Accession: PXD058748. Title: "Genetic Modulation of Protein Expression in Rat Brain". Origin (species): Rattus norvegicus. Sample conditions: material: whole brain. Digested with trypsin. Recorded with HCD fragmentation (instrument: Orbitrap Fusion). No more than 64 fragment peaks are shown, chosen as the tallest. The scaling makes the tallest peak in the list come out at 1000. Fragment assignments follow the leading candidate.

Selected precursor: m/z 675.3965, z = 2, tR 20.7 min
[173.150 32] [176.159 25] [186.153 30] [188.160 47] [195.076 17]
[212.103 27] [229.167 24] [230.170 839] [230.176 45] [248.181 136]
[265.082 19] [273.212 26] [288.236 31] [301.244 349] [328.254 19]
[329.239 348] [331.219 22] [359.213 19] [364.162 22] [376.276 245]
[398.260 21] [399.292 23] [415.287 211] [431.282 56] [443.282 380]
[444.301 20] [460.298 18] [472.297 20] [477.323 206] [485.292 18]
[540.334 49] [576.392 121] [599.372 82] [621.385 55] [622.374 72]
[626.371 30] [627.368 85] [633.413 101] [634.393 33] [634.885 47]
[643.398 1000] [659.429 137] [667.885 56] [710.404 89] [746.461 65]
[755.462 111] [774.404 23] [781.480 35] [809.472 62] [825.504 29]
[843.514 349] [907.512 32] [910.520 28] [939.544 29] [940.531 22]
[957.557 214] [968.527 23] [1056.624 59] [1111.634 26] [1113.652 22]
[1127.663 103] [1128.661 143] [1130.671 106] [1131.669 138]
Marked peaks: 376.276 = y1 +K[+229.1629]; 477.323 = y2 +T; 576.392 = y3 +V; 907.512 = y6 +PSM[+15.9949]; 329.239 = b1 +[+229.1629]-V; 443.282 = b2 +N; 540.334 = b3 +P; 627.368 = b4 +S; 774.404 = b5 +M[+15.9949]; 460.298 = y2-NH3; 659.429 = y4-CH4SO; 746.461 = y5-CH4SO; 843.514 = y6-CH4SO; 957.557 = y7-CH4SO; 710.404 = b5-CH4SO; 809.472 = b6-CH4SO; 910.520 = b7-CH4SO; 301.244 = a1; 415.287 = a2; 599.372 = a4; 643.398 = p-CH4SO++; 230.170 = tag ion
Leading candidate: [+229.1629]-VNPSM[+15.9949]VTK[+229.1629], 0.99
Chemical formula: C53[13C]8H106N12[15N]2O17S; Calculated mass: 1348.7790 Da; Precursor mass error: -0.4 ppm; Cleavages seen: 7 of 7; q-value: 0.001; Measured neutral mass: 1348.778 Da; Order not shown by the fragments: none